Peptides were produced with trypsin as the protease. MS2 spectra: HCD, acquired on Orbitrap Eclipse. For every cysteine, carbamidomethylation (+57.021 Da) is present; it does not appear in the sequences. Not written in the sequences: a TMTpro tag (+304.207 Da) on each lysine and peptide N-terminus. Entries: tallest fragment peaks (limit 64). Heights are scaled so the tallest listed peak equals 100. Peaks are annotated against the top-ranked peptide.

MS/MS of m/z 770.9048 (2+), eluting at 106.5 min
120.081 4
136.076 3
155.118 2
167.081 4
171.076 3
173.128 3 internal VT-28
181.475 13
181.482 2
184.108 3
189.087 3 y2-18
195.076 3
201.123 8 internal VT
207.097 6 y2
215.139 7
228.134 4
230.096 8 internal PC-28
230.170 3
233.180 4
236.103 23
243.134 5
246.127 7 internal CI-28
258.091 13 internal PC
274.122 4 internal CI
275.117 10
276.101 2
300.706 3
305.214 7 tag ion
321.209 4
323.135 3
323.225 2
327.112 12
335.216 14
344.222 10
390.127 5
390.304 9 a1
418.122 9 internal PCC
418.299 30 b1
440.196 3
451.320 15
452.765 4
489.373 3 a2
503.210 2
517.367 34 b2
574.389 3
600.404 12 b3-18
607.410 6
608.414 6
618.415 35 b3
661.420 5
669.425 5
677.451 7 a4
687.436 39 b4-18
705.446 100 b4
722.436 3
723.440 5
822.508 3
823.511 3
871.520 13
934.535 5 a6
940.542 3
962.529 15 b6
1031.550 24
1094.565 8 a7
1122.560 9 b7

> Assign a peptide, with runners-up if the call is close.
LVTSPCCIVTS
Est. probability: 99%
Alternative assignments: none in contention

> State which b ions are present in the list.
b1, b2, b3, b4, b6 and b7.

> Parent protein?
Heat shock protein HSP 90-alpha (HSP90AA1, P07900, Homo sapiens), residues 592 to 602; the same sequence is also encoded elsewhere (other genes: 1).